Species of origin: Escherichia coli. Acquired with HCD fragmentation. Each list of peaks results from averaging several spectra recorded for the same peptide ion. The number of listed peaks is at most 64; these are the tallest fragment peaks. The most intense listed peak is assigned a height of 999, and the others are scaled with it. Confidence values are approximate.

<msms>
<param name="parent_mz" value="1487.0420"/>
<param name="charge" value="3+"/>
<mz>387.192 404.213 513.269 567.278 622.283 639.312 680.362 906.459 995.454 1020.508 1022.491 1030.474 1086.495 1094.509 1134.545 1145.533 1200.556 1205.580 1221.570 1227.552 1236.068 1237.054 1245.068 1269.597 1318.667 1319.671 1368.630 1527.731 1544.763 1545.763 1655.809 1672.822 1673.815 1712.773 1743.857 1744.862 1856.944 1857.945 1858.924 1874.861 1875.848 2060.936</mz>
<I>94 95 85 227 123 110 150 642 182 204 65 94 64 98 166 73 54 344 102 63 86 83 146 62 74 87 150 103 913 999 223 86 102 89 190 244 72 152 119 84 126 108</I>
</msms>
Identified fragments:
y3-NH3	387.192
y3	404.213
b5	513.269
y4	567.278
int PEIANN	639.312
y5	680.362
y7	906.459
b17^2+	995.454
y8	1020.508
b19-NH3^2+	1086.495
y9	1134.545
b20^2+	1145.533
b21-H2O^2+	1200.556
y10	1205.580
b11	1221.570
b22-H2O^2+	1236.068
b22^2+	1245.068
y11	1318.667
y11 M+1	1319.671
b12	1368.630
y13-NH3	1527.731
y13	1544.763
y13 M+1	1545.763
y14-H2O	1655.809
y14	1673.815
y30-NH3^2+	1743.857
y15	1744.862
y16	1857.945
y16 M+1	1858.924
b16	1874.861
b16 M+1	1875.848
b18	2060.936
Best match: VGQIDGEAWHQFSQQYN[Deamidated]AQTQALLAQ[Deamidated]PEIANNPELYQEK
Conf.: low, 45%
Lower-ranked matches: VGQIDGEAWHQFSQQYN[Deamidated]AQTQALLAQPEIAN[Deamidated]NPELYQEK (very low, 30%); VGQIDGEAWHQFSQQYN[Deamidated]AQTQ[Deamidated]ALLAQPEIANNPELYQEK (very low, 5%)
Source protein: Protein YdgA (ydgA, P77804)
Protein's organism: Escherichia coli